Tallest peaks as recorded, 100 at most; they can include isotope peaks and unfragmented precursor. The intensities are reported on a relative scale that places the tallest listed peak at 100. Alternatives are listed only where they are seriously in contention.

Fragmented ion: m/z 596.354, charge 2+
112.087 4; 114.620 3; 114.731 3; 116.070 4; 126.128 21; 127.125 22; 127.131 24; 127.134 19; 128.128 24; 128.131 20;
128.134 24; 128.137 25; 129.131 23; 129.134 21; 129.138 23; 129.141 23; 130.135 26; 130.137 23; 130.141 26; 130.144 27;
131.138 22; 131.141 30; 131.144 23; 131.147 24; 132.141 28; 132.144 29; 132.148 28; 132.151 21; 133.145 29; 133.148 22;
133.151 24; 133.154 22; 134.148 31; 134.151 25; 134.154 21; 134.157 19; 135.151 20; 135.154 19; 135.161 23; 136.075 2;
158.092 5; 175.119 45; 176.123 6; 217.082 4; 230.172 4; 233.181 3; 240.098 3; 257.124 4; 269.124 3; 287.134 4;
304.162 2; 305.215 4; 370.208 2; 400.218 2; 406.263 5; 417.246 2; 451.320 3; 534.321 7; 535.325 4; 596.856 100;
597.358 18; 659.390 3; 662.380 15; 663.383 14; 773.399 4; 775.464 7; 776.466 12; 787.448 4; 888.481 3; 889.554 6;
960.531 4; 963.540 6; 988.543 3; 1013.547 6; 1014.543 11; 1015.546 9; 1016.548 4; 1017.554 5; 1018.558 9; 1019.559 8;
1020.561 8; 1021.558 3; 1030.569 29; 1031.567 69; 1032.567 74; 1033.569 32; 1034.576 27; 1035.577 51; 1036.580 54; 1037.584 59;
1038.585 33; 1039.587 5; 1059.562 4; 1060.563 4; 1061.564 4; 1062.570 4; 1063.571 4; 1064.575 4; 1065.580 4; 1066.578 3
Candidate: [TMTpro]-TQQLLER
Est. probability: 99%
PTMs: a TMTpro tag on the N-terminus
Calculated mass: 1190.6944 Da
Intensity explained: 56%
Cleavages seen: 6 of 6
Protein's organism: Homo sapiens
Precursor neutral mass: 1190.693 Da
Assignments:
175.119 → y1
304.162 → y2
417.246 → y3
406.263 → b1
534.321 → b2
662.380 → b3
775.464 → b4
158.092 → y1-NH3
287.134 → y2-NH3
400.218 → y3-NH3
112.087 → immonium R-NH3
305.215 → tag ion
126.128 → reporter ion
127.125 → reporter ion
127.131 → reporter ion
127.134 → reporter ion
128.128 → reporter ion
128.131 → reporter ion
128.134 → reporter ion
128.137 → reporter ion
129.131 → reporter ion
129.134 → reporter ion
129.138 → reporter ion
129.141 → reporter ion
130.135 → reporter ion
130.137 → reporter ion
130.141 → reporter ion
130.144 → reporter ion
131.138 → reporter ion
131.141 → reporter ion
131.144 → reporter ion
131.147 → reporter ion
132.141 → reporter ion
132.144 → reporter ion
132.148 → reporter ion
132.151 → reporter ion
133.145 → reporter ion
133.148 → reporter ion
133.151 → reporter ion
133.154 → reporter ion
134.148 → reporter ion
134.151 → reporter ion
134.154 → reporter ion
134.157 → reporter ion
135.151 → reporter ion
135.154 → reporter ion
135.161 → reporter ion
176.123 → y1+i
535.325 → b2+i

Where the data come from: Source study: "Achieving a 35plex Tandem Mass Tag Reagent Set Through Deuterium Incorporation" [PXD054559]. Species sampled: Homo sapiens. Digested with trypsin. Tandem mass spectra were obtained by HCD.